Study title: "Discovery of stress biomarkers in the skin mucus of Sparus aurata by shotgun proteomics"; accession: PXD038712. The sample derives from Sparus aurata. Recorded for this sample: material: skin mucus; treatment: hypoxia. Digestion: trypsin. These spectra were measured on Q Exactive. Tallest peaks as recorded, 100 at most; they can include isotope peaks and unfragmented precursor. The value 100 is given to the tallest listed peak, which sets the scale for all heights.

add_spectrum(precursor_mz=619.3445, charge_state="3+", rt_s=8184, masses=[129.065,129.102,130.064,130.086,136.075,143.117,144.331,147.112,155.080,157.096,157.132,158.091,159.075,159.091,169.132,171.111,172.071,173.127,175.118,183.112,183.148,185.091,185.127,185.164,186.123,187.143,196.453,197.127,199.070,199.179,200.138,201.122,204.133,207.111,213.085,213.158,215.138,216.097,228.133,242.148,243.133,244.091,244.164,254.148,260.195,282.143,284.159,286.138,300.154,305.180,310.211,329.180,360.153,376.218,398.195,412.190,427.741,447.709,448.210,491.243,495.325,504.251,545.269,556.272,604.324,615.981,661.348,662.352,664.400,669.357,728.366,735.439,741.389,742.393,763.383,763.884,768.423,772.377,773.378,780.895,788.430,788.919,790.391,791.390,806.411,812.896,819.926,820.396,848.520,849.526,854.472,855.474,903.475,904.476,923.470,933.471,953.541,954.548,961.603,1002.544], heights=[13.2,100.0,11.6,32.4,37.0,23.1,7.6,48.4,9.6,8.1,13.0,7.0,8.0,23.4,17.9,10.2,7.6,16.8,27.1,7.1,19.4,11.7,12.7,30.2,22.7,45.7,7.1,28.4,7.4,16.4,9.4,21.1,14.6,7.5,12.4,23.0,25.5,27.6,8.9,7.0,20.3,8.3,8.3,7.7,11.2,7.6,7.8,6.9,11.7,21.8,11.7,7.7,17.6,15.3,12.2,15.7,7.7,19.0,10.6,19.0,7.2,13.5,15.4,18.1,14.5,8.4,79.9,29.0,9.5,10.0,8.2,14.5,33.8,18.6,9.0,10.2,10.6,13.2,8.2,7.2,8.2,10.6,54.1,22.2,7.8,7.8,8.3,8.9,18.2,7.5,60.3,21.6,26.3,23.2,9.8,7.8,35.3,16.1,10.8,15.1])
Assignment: GKPDFPVIVIEGLDATGK 0.99
PTMs: none
Formula: C85H138N20O26
Error: +1.4 ppm
Explained intensity: 49%
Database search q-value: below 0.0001
Protein's organism: Sparus aurata
Precursor neutral mass: 1855.012 Da
Residues the ladder does not order: G1-K2, P3-F5, P6-V7
Assigned peaks: 129.102 is y1-H2O | 661.348 is y7 | 854.472 is b8 | 790.391 is y8 | 147.112 is y1 | 953.541 is b9 | 741.389 is b7 | 130.086 is y1-NH3 | 662.352 is y7 iso1 | 903.475 is y9 | 904.476 is y9 iso1 | 186.123 is b2 | 791.390 is y8 iso1 | 305.180 is y3 | 855.474 is b8 iso1 | 491.243 is y5 | 742.393 is b7 iso1 | 556.272 is internal PDFPV | 360.153 is internal PDF | 954.548 is b9 iso1 | 545.269 is b5 | 376.218 is y4 | 1002.544 is y10 | 204.133 is y2 | 604.324 is y6 | 772.377 is y8-H2O | 300.154 is internal IEG | 310.211 is internal PVI | 669.357 is internal PDFPVI | 773.378 is y8-H2O iso1 | 427.741 is b8++ | 282.143 is internal IEG-H2O | 286.138 is internal GLD